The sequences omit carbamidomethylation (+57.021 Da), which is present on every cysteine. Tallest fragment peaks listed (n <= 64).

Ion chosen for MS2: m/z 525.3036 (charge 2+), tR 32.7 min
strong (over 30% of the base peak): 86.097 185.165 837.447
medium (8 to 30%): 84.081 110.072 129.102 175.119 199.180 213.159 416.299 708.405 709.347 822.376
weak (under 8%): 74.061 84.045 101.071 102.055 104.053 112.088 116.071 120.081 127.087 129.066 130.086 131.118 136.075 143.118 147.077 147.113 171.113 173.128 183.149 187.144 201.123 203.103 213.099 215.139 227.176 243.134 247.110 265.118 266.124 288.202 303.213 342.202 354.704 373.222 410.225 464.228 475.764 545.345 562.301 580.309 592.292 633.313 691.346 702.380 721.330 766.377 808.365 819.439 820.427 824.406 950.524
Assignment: VLEYELRK (confidence 0.99)
Monoisotopic mass: 1048.5917 Da | Precursor mass error: +0.9 ppm | Protein: Large ribosomal subunit protein uL5 (DPMN_069290, A0A9D3Z382) | Organism: Dreissena polymorpha | Observed mass: 1048.593 Da | Order not fixed by the main ion series: none
Ions assigned: 84.045 = imm(E-H2O), 84.081 = imm(K-NH3), 86.097 = imm(L/I), 102.055 = imm(E), 112.088 = imm(R-NH3), 129.102 = y1-H2O, 130.086 = y1-NH3, 136.075 = imm(Y), 147.113 = y1, 185.165 = a2, 213.159 = b2, 215.139 = int(LE-CO), 243.134 = int(LE), 303.213 = y2, 342.202 = b3, 354.704 = y5 2+, 410.225 = y6-H2O 2+, 416.299 = y3, 475.764 = y7 2+, 545.345 = y4, 562.301 = int(YELR), 708.405 = y5, 819.439 = y6-H2O, 820.427 = y6-NH3, 837.447 = y6, 950.524 = y7

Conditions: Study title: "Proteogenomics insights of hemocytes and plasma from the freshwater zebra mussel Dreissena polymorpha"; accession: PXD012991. The sample is from Dreissena polymorpha. The proteins underwent trypsin digestion. The peptides were measured on Q Exactive.